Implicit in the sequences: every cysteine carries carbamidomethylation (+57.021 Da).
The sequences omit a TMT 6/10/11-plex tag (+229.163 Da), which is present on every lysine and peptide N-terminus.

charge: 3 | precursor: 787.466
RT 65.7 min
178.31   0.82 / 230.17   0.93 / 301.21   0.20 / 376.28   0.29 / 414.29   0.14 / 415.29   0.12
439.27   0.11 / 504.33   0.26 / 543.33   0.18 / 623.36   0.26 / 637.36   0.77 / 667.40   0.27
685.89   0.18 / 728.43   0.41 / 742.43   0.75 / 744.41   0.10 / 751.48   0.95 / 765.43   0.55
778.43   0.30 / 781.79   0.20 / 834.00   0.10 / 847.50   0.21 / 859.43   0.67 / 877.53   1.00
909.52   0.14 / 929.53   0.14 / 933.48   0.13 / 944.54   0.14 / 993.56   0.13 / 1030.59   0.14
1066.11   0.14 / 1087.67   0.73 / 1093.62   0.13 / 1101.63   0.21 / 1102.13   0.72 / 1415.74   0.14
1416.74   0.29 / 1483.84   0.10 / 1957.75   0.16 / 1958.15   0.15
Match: AIESNDGKPLPLYQK - firm
PTMs: only the fixed ones; Calculated monoisotopic mass: 2359.3720 Da; Bond coverage: 11 of 14; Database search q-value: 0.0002; Order not shown by the fragments: S4-N5, G7-K8, P11-L12
Ion assignments: y5 877.53 | y9(2+) 751.48 | cleaved tag 230.17 | b8(2+) 637.36 | b10(2+) 742.43 | y7 1087.67 | b6 859.43 | y1 376.28 | y3 667.40 | y2 504.33 | b12(2+) 847.50 | b1 301.21 | precursor-NH3(3+) 781.79 | b9(2+) 685.89 | b3 543.33 | y14(2+) 1030.59 | b2 414.29 | y12(2+) 909.52 | int GK 415.29 | y5(2+) 439.27 | b5 744.41 | b10 1483.84

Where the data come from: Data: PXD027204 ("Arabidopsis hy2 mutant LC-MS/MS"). This sample is of Arabidopsis thaliana origin. Experimental condition: strain: Col-4; material: seedlings; genotype: wild type; medium: half-strength Murashige and Skoog, 1% sucrose, agar; fraction: 5. Proteins were cut into peptides with trypsin. Fragmentation: HCD; instrument: Orbitrap Fusion Lumos.